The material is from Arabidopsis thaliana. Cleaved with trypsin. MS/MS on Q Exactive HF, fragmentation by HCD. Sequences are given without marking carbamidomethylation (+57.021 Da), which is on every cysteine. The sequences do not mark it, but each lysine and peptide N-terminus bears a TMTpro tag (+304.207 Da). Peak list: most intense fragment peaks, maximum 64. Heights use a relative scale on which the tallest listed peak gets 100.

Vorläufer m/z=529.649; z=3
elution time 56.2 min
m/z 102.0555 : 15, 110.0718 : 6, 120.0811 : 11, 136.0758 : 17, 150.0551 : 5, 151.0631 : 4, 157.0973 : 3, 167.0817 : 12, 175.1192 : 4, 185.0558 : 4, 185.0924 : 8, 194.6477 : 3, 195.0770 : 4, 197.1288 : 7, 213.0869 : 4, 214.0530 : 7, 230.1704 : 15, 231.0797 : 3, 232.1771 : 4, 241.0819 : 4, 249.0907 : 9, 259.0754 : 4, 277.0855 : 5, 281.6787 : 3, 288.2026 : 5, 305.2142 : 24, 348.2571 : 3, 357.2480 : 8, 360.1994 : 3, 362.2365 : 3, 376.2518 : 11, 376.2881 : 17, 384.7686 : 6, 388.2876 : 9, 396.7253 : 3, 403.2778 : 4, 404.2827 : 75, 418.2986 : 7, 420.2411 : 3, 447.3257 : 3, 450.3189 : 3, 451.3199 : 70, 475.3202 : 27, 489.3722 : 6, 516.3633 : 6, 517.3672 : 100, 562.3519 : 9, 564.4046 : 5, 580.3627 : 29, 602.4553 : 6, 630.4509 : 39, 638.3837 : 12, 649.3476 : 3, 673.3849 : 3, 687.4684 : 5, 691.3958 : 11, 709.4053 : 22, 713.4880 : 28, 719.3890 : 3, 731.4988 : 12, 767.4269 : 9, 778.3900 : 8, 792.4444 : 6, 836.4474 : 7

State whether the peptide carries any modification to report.
Yes; oxidation on M5.

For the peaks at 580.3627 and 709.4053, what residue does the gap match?
The spacing comes out at 129.0426. That corresponds to glutamate (E), residue mass 129.0426.

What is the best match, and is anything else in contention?
VLLTM(+15.99)EEK, 0.99

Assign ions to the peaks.
ion	m/z
E immonium	102.06
int(TM(+15.99)-H2O)	231.08
int(TM(+15.99))	249.09
int(M(+15.99)E-H2O)	259.08
int(M(+15.99)E)	277.09
y2-H2O^2+	281.68
whole tag	305.21
a1	376.29
b1	404.28
y1	451.32
a2	489.37
b2	517.37
y2-H2O	562.35
y2	580.36
a3	602.46
b3	630.45
y3-H2O	691.40
y3	709.41
b4-H2O	713.49
b4	731.50
y4-CH4SO	792.44

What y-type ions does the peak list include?
y1, y2 and y3.

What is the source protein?
Glutathione S-transferase DHAR3, chloroplastic (DHAR3, Q8LE52), residues 72 to 79; number of other genes with the same peptide: 1.

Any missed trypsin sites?
Missed sites: 0.